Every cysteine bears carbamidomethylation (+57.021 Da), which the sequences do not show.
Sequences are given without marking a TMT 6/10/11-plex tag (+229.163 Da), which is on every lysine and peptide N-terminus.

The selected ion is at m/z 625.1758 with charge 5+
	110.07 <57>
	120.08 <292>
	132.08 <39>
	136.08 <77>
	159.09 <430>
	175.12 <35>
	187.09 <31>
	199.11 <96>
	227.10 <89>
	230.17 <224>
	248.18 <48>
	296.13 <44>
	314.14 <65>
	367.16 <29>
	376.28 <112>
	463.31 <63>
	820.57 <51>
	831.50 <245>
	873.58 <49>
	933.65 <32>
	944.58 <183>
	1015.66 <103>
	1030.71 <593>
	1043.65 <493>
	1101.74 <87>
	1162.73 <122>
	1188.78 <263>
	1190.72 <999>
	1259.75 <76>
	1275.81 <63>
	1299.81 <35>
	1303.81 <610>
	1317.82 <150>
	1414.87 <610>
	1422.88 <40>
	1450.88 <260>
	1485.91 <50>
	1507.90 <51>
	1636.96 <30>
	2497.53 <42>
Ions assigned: b6 (1190.72) | b7 (1303.81) | y9 (1414.87) | y5 (1030.71) | b5 (1043.65) | imm(W) (159.09) | imm(F) (120.08) | y7 (1188.78) | b8 (1450.88) | b3 (831.50) | cleaved tag (230.17) | b4 (944.58) | y8 (1317.82) | a6 (1162.73) | y1 (376.28) | a5 (1015.66) | int. PE-CO (199.11) | int. PE (227.10) | y6 (1101.74) | int. PES (314.14) | y2 (463.31) | a7 (1275.81) | y3 (820.57) | y10 (1485.91) | int. PES-H2O (296.13) | a8 (1422.88) | y8-H2O (1299.81) | y4 (933.65) | b9 (1636.96)
Assignment: KEDLVFIFWAPESAPLKSK, 0.99
Calculated mass: 3120.8399 Da
Matched intensity: 92%
Measured neutral mass: 3120.843 Da
Residues whose order the peaks leave open: K1-D3

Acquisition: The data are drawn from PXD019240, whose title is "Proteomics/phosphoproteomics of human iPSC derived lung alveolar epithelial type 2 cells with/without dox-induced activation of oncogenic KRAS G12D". The sample was sourced from Homo sapiens. The sample: strain: iPSC line with NKX2-1 GFP and SFTPC tdTomato reporters; material: iPSC-derived alveolar epithelial type 2 cells; genotype: doxycycline-inducible KRAS G12D in AAVS1; extract: whole proteome; tmt mix: doxycycline vs vehicle. Protease for the digest: trypsin. The spectra were recorded on Q Exactive HF-X. Charge deconvolution was applied to those fragments whose charge was readable.